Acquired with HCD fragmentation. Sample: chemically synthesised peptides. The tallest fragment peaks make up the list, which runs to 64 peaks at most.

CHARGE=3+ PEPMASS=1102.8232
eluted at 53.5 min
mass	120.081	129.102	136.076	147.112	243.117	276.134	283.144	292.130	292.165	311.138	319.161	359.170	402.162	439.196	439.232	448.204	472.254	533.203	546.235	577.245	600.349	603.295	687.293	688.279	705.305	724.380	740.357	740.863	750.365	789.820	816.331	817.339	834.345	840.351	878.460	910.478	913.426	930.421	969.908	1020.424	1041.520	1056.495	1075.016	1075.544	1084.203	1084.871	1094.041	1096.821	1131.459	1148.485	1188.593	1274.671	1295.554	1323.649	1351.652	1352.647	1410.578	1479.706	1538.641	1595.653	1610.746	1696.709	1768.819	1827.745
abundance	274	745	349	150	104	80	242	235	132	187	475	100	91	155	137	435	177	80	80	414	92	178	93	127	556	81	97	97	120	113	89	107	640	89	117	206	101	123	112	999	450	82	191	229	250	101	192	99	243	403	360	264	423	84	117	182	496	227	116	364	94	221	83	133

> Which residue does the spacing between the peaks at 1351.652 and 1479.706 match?
Gap 128.054: glutamine (Q), residue mass 128.059.

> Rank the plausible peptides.
FYKPFNLMFYQMTGQDFQWEQEEGDK
Confidence: 0.99

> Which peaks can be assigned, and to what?
147.112 y1
319.161 y3
448.204 y4
577.245 y5
705.305 y6
834.345 y7
1020.424 y8
1148.485 y9
1295.554 y10
1410.578 y11
1538.641 y12
1595.653 y13
1696.709 y14
1827.745 y15
311.138 b2
439.232 b3
910.478 b7
1041.520 b8
1188.593 b9
1351.652 b10
1479.706 b11
740.357 b11(2+)
1610.746 b12
1768.819 b14
129.102 y1-H2O
687.293 y6-H2O
688.279 y6-NH3
816.331 y7-H2O
1131.459 y9-NH3
789.820 y13-NH3(2+)
840.351 y14-NH3(2+)
283.144 a2
1323.649 a10
1096.821 precursor-H2O(3+)
276.134 internal-FQ
292.130 internal-YQ
292.165 internal-YK
359.170 internal-PFN
402.162 internal-TGQD
439.196 internal-FYQ
472.254 internal-PFNL
603.295 internal-PFNLM
750.365 internal-PFNLMF
120.081 immonium F
136.076 immonium Y
740.863 b11(2+) isotope
1352.647 b10 isotope

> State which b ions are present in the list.
b2, b3, b7, b8, b9, b10, b11, b12 and b14.

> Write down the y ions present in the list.
y1, y3, y4, y5, y6, y7, y8, y9, y10, y11, y12, y13, y14 and y15.

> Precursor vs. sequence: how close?
The error is +0.1 ppm relative to the theoretical m/z of 1102.8231.

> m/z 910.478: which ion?
Assignment for m/z 910.478: b7, i.e. the first 7 residues (FYKPFNL), charge 1+.